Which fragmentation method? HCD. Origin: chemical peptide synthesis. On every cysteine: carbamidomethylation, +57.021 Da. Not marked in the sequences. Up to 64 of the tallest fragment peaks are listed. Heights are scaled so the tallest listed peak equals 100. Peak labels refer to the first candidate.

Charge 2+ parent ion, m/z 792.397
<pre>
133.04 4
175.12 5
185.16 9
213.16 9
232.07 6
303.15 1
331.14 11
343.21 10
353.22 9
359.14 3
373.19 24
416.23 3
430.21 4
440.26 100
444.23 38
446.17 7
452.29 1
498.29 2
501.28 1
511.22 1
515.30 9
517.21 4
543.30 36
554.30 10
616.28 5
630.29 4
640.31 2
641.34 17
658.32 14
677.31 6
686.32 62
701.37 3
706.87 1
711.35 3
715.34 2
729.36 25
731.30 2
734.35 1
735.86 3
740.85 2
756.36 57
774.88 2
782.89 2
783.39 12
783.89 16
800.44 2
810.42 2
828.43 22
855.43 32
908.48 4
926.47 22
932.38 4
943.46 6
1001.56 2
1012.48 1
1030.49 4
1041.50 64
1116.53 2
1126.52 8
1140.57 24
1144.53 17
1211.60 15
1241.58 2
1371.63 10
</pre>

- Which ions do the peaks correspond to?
  175.12 -> y1 +R, 343.21 -> y3 +PA, 440.26 -> y4 +P, 554.30 -> y5 +N, 641.34 -> y6 +S, 756.36 -> y7 +D, 855.43 -> y8 +V, 926.47 -> y9 +A, 1041.50 -> y10 +D, 1140.57 -> y11 +V, 1211.60 -> y12 +A, 1371.63 -> y13 +C, 686.32 -> y13^2, 735.86 -> y14^2 +V, 213.16 -> b2 +LV, 373.19 -> b3 +C, 444.23 -> b4 +A, 543.30 -> b5 +V, 658.32 -> b6 +D, 729.36 -> b7 +A, 828.43 -> b8 +V, 943.46 -> b9 +D, 1030.49 -> b10 +S, 1144.53 -> b11 +N, 1241.58 -> b12 +P, 677.31 -> y13-H2O^2, 640.31 -> b6-H2O, 711.35 -> b7-H2O, 810.42 -> b8-H2O, 1012.48 -> b10-H2O, 1126.52 -> b11-H2O, 185.16 -> a2, 416.23 -> a4, 515.30 -> a5, 701.37 -> a7, 800.44 -> a8, 1116.53 -> a11, 783.39 -> parent-H2O^2, 783.89 -> parent-NH3^2, 232.07 -> internal-CA, 331.14 -> internal-VCA, 430.21 -> internal-VCAV, 446.17 -> internal-CAVD, 133.04 -> C(cam) immonium

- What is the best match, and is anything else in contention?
  #1 LVCAVDAVDSNPPAR 99%